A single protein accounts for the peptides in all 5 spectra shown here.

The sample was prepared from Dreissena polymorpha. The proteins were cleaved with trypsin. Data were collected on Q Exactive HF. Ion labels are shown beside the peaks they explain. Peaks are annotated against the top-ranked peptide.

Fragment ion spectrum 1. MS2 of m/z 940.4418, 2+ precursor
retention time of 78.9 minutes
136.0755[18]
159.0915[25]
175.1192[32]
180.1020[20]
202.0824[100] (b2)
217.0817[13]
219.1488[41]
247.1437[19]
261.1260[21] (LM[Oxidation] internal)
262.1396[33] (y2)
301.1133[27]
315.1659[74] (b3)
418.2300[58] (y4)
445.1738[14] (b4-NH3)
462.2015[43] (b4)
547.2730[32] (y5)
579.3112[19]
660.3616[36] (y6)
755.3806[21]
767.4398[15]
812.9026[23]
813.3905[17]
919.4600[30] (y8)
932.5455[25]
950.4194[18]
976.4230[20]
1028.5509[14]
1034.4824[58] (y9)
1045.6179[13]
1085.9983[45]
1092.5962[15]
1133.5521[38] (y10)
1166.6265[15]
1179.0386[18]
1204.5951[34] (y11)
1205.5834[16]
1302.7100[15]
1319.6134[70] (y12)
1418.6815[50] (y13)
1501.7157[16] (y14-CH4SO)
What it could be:
1. SNLM[Oxidation]VDAVDC[Carbamidomethyl]VLEGVDK: confident, 99%

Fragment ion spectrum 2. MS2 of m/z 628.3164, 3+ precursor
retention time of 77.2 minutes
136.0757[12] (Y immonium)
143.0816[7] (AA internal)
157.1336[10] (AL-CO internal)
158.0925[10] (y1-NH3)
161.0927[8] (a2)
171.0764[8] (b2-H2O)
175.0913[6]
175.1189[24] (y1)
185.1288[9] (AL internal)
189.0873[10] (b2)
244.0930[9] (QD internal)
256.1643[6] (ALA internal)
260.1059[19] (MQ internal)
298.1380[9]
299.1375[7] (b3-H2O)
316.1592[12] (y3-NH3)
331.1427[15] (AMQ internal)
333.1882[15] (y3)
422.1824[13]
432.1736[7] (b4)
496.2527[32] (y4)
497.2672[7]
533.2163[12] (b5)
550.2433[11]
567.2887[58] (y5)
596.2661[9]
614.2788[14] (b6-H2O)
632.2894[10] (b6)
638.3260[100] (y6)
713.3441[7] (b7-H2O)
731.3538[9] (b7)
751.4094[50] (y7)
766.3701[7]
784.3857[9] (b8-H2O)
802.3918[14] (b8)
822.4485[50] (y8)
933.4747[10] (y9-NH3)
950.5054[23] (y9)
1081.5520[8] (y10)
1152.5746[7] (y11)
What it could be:
1. STQDTVVAMQALAAYSAR: confident, 99%

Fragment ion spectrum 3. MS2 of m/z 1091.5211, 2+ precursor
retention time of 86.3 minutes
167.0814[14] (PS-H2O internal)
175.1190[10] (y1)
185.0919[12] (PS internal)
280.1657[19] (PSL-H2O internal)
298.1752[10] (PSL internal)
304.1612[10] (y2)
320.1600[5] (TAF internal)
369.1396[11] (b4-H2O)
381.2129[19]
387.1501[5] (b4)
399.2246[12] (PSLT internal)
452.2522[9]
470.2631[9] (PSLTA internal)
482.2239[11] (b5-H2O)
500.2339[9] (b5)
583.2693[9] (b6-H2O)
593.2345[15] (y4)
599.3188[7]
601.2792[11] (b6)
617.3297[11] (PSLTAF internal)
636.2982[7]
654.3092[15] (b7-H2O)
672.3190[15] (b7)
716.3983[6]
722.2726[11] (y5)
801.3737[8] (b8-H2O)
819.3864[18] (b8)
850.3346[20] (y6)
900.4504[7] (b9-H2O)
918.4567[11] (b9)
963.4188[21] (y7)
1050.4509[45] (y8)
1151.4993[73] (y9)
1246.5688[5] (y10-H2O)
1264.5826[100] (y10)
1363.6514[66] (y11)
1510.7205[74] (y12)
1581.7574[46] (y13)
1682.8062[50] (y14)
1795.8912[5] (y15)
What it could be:
1. SDPSLTAFVLTSLQEC[Carbamidomethyl]EER: confident, 99%

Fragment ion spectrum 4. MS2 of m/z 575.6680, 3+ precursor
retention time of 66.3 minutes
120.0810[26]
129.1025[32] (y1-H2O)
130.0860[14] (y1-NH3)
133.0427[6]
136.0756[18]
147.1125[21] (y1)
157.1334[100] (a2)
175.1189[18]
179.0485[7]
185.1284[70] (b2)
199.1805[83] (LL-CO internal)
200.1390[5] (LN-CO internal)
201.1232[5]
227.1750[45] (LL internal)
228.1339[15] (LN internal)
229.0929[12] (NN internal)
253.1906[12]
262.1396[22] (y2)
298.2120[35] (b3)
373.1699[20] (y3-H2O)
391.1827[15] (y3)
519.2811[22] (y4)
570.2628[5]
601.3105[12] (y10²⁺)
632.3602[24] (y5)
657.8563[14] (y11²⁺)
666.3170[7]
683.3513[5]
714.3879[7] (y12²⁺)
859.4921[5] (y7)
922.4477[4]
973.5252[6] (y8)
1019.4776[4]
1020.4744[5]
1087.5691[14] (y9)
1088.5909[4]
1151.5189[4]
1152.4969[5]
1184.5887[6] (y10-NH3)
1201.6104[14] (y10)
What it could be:
1. ALLLLNNNNILKEDK: confident, 99%

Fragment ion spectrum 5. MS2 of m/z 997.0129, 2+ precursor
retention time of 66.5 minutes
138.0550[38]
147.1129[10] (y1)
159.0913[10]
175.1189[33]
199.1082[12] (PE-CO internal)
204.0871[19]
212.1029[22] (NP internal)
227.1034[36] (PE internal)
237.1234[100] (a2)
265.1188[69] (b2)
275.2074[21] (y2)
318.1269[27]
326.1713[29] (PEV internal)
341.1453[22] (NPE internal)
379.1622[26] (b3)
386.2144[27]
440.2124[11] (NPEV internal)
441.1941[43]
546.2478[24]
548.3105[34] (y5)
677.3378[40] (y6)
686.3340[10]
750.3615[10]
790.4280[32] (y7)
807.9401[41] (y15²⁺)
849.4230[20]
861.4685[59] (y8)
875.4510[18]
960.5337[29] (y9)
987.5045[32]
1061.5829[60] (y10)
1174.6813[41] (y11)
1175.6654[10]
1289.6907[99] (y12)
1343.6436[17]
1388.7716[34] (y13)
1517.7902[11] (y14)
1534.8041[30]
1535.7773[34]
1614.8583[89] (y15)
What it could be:
1. TYNPEVDLTVAIETGDKK: confident, 99%

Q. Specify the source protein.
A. NTR domain-containing protein (DPMN_128611, A0A9D4JWL6).

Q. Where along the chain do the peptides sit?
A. ALLLLNNNNILKEDK (59-73), SNLMVDAVDCVLEGVDK (483-499), SDPSLTAFVLTSLQECEER (637-655), STQDTVVAMQALAAYSAR (768-785), TYNPEVDLTVAIETGDKK (786-803).

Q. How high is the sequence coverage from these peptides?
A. 7% of the sequence (87 out of 1228 residues).